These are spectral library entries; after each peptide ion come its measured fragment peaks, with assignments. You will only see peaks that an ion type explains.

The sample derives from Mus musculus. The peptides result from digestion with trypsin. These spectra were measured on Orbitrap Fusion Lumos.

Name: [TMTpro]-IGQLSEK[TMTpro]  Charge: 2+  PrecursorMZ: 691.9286
305.214 [0.44] <whole tag>; 390.303 [0.39] <a1+>; 418.298 [0.96] <b1+>; 451.319 [0.52] <y1+>
475.319 [0.24] <b2+>; 575.383 [0.13] <a3+>; 580.361 [0.26] <y2+>; 603.378 [0.61] <b3+>
667.393 [0.71] <y3+>; 688.466 [0.11] <a4+>; 716.461 [0.49] <b4+>; 780.477 [0.37] <y4+>
785.483 [0.03] <b5-H2O+>; 803.493 [0.24] <b5+>; 904.540 [0.05] <a6+>; 908.535 [0.09] <y5+>
914.523 [0.07] <b6-H2O+>; 932.535 [0.32] <b6+>; 947.546 [0.04] <y6-H2O+>; 965.555 [1.00] <y6+>
How sure: high

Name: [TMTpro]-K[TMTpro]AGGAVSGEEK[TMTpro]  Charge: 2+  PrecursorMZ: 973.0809
305.214 [0.58] <whole tag>; 451.319 [1.00] <y1+>; 580.360 [0.33] <y2+>; 709.520 [0.17] <a1+>
737.515 [0.96] <b1+>; 766.424 [0.35] <y4+>; 808.551 [0.41] <b2+>; 853.456 [0.48] <y5+>
865.570 [0.16] <b3+>; 922.595 [0.20] <b4+>; 952.523 [0.14] <y6+>; 964.567 [0.14] <precursor-NH3++>
993.630 [0.49] <b5+>; 1064.710 [0.15] <a6+>; 1080.582 [0.15] <y8+>; 1092.698 [0.56] <b6+>
1137.605 [0.37] <y9+>; 1179.733 [0.32] <b7+>; 1208.641 [0.49] <y10+>; 1365.796 [0.27] <b9+>
1494.836 [0.30] <b10+>
How sure: very high